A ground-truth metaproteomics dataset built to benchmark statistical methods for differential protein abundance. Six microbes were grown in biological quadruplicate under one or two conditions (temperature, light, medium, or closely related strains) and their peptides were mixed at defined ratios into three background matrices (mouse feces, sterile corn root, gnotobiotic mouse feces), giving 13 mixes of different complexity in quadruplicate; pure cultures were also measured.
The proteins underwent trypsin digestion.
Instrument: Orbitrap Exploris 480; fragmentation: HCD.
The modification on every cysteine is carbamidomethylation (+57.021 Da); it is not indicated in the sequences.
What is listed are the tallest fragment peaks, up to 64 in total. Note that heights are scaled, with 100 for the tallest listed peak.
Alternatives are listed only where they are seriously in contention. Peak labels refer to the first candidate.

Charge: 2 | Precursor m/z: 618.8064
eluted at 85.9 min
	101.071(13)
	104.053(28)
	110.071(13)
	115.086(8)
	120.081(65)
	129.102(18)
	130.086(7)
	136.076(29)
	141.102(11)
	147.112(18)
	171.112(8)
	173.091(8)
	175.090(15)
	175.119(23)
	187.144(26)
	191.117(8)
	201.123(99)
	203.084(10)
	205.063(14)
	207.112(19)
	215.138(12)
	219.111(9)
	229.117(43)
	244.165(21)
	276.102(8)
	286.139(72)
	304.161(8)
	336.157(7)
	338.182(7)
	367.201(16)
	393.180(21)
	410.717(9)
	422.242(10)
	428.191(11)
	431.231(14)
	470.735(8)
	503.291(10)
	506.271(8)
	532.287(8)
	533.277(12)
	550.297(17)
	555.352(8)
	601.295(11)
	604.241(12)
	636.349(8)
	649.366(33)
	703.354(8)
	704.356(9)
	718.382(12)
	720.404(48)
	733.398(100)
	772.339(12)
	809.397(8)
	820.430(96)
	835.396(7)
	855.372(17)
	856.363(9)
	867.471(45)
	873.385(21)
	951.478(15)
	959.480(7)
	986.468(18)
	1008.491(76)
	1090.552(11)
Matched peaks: {"y1 +R": 175.119, "y2 +Y": 338.182, "y5 +ANI": 636.349, "y6 +P": 733.398, "y6++": 367.201, "y7 +S": 820.430, "y7++": 410.717, "y8 +M": 951.478, "y9 +G": 1008.491, "b2 +DL": 229.117, "b3 +G": 286.139, "a2": 201.123, "internal LG": 171.112, "internal GMS": 276.102, "imm M": 104.053, "imm Y": 136.076}
Likeliest peptide: DLGMSPANIYR
Reliability: very high
Modified residues: none
Elemental formula: C53H85N15O17S
Calculated monoisotopic mass: 1235.5969 Da
Error: +1.1 ppm
Matched intensity: 47%
Probably mixed in: ANM[+15.9949]RDPATLFAVQQFK [z=3] - y1 147.112, y3 422.242, y4 550.297, y5 649.366, y6 720.404, b7 772.339, y7 867.471, b8 873.385, b9 986.468